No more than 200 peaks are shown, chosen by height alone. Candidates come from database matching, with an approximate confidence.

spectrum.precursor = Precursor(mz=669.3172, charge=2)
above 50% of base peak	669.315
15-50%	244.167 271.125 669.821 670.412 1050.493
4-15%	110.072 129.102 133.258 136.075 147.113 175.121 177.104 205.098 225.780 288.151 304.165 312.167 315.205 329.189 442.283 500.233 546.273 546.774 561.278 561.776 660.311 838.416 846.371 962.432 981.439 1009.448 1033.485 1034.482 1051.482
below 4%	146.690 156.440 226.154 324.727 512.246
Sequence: MRPDTSTGYPGR (prob. 90%)
PTMs: none | Calculated mass: 1336.6194 Da | Error: +0.3 ppm | Explained intensity: 24% | Backbone bonds with an ion: 5 of 11 | Observed mass: 1336.620 Da | Stretches of unproven order: M1-R2, P3-D4, T5-G8, P10-G11
Marked peaks:
  175.121 y(1)
  329.189 y(3)
  838.416 y(8)
  1050.493 y(10)
  288.151 b(2)
  500.233 b(4)
  846.371 b(8)
  1009.448 b(9)
  312.167 y(3)-NH3
  1033.485 y(10)-NH3
  271.125 b(2)-NH3
  660.311 p-H2O++
  136.075 imm. Y

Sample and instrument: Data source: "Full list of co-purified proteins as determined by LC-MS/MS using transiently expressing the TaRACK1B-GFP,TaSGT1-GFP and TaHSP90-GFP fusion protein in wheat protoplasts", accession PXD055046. Species of origin: Triticum aestivum. GFP-tagged wheat proteins TaRACK1B, TaSGT1 and TaHSP90 were transiently expressed in wheat protoplasts and immunoprecipitated to identify their co-purifying interacting proteins by LC-MS/MS. Each run holds the pull-down of one bait protein. Protoplasts harvested 16 h after transfection, lysed, immunoprecipitated on beads, glycine elution; SDS lysis, overnight trypsin digestion, C18 desalting; nanoLC (Easy nLC) Q Exactive LC-MS/MS, data-dependent acquisition. Recorded for this sample: material: protoplasts; genotype: transient expression of TaSGT1-GFP; treatment: bait TaSGT1-GFP; time: 16 h after transfection; extract: immunoprecipitation eluate. Proteins were proteolysed with trypsin. Tandem mass spectra were obtained by HCD.